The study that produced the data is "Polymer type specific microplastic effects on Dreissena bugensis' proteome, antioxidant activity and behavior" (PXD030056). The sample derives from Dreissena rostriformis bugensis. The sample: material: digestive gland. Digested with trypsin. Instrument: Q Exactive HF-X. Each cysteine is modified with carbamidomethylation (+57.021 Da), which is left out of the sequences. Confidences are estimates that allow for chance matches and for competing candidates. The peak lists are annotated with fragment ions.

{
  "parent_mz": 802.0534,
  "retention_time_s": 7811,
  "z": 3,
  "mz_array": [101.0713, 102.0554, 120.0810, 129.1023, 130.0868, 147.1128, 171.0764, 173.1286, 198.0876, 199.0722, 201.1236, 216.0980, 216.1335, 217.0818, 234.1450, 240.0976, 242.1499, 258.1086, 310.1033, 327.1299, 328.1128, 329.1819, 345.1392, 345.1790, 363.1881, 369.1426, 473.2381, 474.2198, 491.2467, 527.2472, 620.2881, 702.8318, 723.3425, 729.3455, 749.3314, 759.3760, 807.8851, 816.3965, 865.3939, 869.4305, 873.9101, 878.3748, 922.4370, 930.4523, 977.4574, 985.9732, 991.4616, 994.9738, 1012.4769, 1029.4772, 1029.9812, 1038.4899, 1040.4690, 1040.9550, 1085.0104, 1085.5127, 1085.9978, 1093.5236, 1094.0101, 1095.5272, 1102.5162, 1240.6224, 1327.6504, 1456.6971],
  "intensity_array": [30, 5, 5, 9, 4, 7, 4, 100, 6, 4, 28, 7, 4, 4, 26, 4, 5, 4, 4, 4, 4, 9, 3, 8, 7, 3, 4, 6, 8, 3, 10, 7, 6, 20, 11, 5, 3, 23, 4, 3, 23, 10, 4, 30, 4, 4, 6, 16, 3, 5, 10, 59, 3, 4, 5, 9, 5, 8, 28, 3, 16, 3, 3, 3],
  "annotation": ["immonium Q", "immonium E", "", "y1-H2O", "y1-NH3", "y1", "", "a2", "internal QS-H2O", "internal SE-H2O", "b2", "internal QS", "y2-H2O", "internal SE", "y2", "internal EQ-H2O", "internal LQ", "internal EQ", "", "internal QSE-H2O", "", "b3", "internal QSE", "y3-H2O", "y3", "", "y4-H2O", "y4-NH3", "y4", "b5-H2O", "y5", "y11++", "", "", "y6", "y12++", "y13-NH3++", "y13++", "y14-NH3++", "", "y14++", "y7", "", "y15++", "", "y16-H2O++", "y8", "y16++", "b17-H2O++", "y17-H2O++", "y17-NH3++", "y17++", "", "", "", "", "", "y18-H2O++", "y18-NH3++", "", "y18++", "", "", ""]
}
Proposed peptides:
- SLQSEIDNLREQLEEEQESK, 0.99
Mods: none
Chemical formula: C98H162N28O42
Calculated monoisotopic mass: 2403.1401 Da
Explained intensity: 86%
Backbone bonds with an ion: 16 of 19
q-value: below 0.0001
Measured neutral mass: 2403.138 Da
Order taken from the database: S1-L2, R10-Q12